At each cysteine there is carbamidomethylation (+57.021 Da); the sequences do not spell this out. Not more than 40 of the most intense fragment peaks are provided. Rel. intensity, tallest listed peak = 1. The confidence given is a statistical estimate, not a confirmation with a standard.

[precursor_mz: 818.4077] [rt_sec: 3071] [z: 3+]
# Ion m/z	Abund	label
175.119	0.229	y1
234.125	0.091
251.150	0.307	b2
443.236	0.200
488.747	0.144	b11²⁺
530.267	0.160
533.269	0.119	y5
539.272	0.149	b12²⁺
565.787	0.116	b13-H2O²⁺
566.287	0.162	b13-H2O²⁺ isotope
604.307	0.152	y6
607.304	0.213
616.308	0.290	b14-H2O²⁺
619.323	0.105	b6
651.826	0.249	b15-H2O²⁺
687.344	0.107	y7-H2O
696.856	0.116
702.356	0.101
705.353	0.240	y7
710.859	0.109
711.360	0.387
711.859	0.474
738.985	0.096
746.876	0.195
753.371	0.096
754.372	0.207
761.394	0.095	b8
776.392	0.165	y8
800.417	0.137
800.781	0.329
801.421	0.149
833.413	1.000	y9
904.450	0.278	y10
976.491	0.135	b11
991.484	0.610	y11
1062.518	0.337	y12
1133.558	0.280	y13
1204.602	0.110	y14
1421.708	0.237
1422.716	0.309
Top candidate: LHPEAAAASGATATAAASAGATASAAER [very high]
Chemical formula: C100H165N33O39 | Calculated mass: 2452.1942 Da | Precursor error: +2.9 ppm | Matched intensity: 60% | Bond coverage: 16 of 27 | Source protein: HMA domain-containing protein (CHLRE_10g424775v5, A0A2K3D9E7) | Organism: Chlamydomonas reinhardtii | Measured neutral mass: 2452.201 Da

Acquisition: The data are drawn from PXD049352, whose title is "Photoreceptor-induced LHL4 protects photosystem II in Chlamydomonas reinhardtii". The sample was obtained from Chlamydomonas reinhardtii. Enzyme: trypsin. Which instrument? Orbitrap Exploris 480.